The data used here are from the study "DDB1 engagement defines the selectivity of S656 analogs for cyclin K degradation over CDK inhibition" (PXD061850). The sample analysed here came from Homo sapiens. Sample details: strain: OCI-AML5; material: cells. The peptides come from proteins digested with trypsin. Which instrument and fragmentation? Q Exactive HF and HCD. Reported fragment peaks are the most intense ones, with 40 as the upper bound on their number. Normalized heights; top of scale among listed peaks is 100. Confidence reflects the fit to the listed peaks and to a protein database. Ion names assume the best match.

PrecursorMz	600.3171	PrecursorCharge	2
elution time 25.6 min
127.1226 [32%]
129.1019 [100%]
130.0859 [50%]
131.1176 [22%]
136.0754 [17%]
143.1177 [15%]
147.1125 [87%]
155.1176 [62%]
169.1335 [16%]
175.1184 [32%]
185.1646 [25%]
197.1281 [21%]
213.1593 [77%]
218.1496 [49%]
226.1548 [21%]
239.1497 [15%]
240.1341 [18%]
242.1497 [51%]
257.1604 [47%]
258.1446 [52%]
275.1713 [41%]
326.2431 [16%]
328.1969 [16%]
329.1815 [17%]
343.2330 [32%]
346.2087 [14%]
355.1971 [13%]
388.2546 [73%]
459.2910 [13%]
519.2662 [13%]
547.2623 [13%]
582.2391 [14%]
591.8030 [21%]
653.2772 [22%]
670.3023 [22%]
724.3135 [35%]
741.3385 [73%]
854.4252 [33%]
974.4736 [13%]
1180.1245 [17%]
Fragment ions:
129.10	y1-H2O
147.11	y1
741.34	b7
155.12	b1
242.15	internal-LQ
130.09	y1-NH3
218.15	y2
724.31	b7-NH3
854.43	b8
127.12	a1
670.30	b6
653.28	b6-NH3
226.15	b2
591.80	parent-NH3(2+)
329.18	y3-NH3
328.20	y3-H2O
582.24	b5-NH3
346.21	y3
974.47	y9
355.20	b3
459.29	y4
Best match: [Delta:H(2)C(2)]-KAEEDAALQAK [fairly confident, 85%]
Modifications: an acetaldehyde adduct on the N-terminus | Precursor mass error: +0.2 ppm | Matched intensity: 57% | Backbone bonds with an ion: 8 of 10 | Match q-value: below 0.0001 | Protein: Treacle protein (TCOF1, Q13428) | Location: 64-74 | Organism: Homo sapiens | Neutral mass: 1198.620 Da